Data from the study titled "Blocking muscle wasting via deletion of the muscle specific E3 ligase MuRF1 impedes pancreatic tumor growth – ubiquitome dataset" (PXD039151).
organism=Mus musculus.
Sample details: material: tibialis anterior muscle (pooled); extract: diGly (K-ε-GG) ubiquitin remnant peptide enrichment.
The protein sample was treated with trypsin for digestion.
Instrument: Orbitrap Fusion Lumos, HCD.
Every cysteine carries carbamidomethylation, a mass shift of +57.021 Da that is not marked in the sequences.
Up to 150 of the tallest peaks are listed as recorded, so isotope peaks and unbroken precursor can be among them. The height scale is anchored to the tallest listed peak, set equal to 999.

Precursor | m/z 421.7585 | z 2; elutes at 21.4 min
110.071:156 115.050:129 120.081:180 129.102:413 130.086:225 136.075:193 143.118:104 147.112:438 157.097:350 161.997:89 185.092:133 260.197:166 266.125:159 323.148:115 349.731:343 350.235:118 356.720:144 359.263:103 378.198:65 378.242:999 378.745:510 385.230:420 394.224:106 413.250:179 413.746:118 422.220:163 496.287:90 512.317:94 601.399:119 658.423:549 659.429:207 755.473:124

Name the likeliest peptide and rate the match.
SPGK(gg)VLK 99%

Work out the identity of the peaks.
y1 147.112; y2 260.197; y3 359.263; y4 601.399; y5 658.423; y6 755.473; y6 2+ 378.242; b2 185.092; y1-H2O 129.102; y1-NH3 130.086; a2 157.097; precursor-NH3 2+ 413.250; int(PGK(gg)V) 496.287; int(GK(gg)VL) 512.317; y6 2+ M+1 378.745; y5 M+1 659.429